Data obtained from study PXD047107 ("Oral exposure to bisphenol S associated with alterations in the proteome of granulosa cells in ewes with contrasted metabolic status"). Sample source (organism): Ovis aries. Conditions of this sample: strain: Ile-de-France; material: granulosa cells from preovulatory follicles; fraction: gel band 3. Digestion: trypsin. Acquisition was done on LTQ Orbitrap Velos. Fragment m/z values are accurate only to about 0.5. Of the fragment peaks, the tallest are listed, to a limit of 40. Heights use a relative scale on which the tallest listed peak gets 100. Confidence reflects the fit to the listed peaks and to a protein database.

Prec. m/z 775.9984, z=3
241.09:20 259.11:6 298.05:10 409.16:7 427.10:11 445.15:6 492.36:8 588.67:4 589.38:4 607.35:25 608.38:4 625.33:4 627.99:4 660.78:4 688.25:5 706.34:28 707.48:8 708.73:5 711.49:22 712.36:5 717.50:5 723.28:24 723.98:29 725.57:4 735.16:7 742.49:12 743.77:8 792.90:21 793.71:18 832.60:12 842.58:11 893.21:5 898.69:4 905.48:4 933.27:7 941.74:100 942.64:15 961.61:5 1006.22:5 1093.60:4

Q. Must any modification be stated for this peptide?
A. None.

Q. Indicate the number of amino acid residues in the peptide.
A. Residue count: 20.

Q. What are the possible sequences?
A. EGEEPTVYSDEEEPKDESTR
How sure: almost certain

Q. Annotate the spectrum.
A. y4 (492.36), y5 (607.35), y7 (832.60), y8 (961.61), y12²⁺ (711.49), y13²⁺ (792.90), y14²⁺ (842.58), y15²⁺ (893.21), y16²⁺ (941.74), y17²⁺ (1006.22), b4 (445.15), b7 (742.49), b8 (905.48), y5-H2O (589.38), y6-H2O (717.50), b3-H2O (298.05), b4-H2O (427.10), b6-H2O (625.33), y5+i (608.38)

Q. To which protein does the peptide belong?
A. Membrane-associated progesterone receptor component 1 (JEQ12_020461, A0A6P9FRJ1), residues 172 to 191.